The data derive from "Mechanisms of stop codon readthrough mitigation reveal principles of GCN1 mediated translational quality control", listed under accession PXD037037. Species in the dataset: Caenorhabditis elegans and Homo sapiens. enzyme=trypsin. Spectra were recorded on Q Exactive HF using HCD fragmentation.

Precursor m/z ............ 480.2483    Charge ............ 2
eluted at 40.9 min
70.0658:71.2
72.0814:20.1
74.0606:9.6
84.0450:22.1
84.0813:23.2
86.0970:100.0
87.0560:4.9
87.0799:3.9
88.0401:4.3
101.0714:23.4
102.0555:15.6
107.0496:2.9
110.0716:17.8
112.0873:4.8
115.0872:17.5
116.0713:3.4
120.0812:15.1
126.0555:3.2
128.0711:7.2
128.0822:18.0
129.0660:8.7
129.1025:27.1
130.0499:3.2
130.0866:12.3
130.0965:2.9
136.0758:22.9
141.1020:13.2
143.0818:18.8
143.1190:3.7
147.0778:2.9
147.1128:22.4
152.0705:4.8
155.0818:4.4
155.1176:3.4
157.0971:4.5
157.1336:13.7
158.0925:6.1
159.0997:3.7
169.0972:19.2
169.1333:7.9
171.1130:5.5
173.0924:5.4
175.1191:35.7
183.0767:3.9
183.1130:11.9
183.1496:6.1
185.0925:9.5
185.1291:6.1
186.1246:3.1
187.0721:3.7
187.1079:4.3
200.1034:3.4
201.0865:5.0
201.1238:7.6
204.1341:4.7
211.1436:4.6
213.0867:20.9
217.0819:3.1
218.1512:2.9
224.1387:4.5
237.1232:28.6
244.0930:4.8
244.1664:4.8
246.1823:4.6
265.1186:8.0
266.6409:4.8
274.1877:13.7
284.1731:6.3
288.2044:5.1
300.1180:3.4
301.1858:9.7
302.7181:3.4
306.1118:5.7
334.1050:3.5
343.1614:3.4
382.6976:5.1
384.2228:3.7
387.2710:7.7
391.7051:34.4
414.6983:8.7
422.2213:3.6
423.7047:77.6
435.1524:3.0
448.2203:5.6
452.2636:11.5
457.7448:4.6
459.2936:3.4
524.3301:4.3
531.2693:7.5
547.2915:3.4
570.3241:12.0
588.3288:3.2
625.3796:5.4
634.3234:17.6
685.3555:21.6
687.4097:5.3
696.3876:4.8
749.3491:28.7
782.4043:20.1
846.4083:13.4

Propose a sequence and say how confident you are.
  IPDSVM[Oxidation]GPK - firm

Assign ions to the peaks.
70.07 is immonium P, 72.08 is immonium V, 84.08 is immonium K-NH3, 86.10 is immonium L/I, 88.04 is immonium D, 129.10 is y(1)-H2O+, 130.09 is y(1)-NH3+, 147.11 is y(1)+, 183.15 is a(2)+, 211.14 is b(2)+, 244.17 is y(2)+, 300.12 is int(PDS), 301.19 is y(3)+, 384.22 is y(4)-CH4SO+, 391.71 is y(8)-CH4SO++, 414.70 is y(8)-H2O++, 423.70 is y(8)++, 448.22 is y(4)+, 547.29 is y(5)+, 570.32 is y(6)-CH4SO+, 634.32 is y(6)+, 685.36 is y(7)-CH4SO+, 749.35 is y(7)+, 782.40 is y(8)-CH4SO+, 846.41 is y(8)+

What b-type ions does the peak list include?
b2.

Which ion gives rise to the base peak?
m/z: 86.0970 | Ion: immonium L/I | Description: the immonium ion of leucine or isoleucine

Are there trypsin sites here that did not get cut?
It has none.